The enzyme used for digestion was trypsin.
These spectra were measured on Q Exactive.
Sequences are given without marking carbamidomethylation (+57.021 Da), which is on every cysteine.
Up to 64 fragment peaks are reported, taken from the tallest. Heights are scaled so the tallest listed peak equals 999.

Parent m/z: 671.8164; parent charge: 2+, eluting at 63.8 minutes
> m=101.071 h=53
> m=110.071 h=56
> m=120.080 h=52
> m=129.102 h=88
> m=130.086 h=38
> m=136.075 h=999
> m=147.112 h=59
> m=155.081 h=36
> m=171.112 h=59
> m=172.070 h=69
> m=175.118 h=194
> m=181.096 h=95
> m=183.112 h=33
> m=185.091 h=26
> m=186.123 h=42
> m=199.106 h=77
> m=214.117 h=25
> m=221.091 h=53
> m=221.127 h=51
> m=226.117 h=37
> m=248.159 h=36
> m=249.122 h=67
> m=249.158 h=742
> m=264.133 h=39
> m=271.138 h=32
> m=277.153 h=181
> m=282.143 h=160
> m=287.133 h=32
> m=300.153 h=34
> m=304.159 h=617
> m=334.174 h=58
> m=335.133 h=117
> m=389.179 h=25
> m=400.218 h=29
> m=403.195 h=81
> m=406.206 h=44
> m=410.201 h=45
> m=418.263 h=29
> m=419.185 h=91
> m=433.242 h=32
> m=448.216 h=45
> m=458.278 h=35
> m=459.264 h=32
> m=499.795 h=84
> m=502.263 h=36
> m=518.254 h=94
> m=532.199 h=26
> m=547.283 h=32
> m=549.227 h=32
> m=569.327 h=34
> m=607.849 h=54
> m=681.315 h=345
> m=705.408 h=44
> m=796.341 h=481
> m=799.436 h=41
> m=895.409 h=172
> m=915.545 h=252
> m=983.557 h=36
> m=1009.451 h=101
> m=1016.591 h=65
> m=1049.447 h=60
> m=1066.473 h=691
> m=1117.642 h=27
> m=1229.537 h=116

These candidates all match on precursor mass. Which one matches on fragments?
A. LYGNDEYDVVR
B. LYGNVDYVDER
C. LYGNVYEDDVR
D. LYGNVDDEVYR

B

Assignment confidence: near certain, 99%
Peak labels: 136.075 -> imm. Y, 172.070 -> GN internal, 175.118 -> y1+, 186.123 -> NV-CO internal, 214.117 -> NV internal, 221.091 -> YG internal, 249.158 -> a2+, 271.138 -> GNV internal, 277.153 -> b2+, 287.133 -> y2-NH3+, 304.159 -> y2+, 334.174 -> b3+, 335.133 -> YGN internal, 419.185 -> y3+, 448.216 -> b4+, 518.254 -> y4+, 547.283 -> b5+, 681.315 -> y5+, 796.341 -> y6+, 895.409 -> y7+, 1009.451 -> y8+, 1049.447 -> y9-NH3+, 1066.473 -> y9+, 1229.537 -> y10+